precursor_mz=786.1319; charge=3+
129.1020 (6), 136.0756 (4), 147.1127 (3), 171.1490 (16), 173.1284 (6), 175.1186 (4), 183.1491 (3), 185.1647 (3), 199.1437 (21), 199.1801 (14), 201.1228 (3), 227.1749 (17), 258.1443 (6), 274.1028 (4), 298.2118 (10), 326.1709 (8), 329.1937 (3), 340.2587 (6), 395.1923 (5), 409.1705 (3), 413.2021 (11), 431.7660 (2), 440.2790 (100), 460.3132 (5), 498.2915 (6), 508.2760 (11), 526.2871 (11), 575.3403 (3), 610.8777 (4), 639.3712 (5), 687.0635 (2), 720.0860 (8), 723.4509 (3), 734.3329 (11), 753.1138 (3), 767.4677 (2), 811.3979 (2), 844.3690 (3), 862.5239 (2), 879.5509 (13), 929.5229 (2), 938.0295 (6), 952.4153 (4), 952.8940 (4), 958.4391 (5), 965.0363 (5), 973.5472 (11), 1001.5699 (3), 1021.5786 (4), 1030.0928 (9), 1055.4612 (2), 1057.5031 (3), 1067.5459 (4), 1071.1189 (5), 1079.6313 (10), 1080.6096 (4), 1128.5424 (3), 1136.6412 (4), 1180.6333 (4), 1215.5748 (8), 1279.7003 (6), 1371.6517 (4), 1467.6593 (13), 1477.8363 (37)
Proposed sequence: VVVIAATNRPDIIDPALLRPGR [45%]; VVVIAATNRPDILDPALLRPGR [45%]
The I/L forms fit the peaks equally well.
Observed mass: 2355.374 Da
Marked peaks for the leading candidate:
171.1490 → a2
175.1186 → y1
199.1437 → b2
199.1801 → internal II-CO
227.1749 → internal II
298.2118 → b3
326.1709 → internal PDI
329.1937 → y3
431.7660 → y8-NH3++
440.2790 → y8++
610.8777 → y11++
687.0635 → y19+++
720.0860 → y20+++
753.1138 → y21+++
862.5239 → y8-NH3
879.5509 → y8
929.5229 → y17-NH3++
938.0295 → y17++
965.0363 → y18-NH3++
973.5472 → y18++
1021.5786 → y19-NH3++
1030.0928 → y19++
1071.1189 → y20-NH3++
1079.6313 → y20++
1136.6412 → b11
1477.8363 → b14

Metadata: Protease used: trypsin. Note that the data were acquired on Orbitrap Exploris 480 with HCD fragmentation.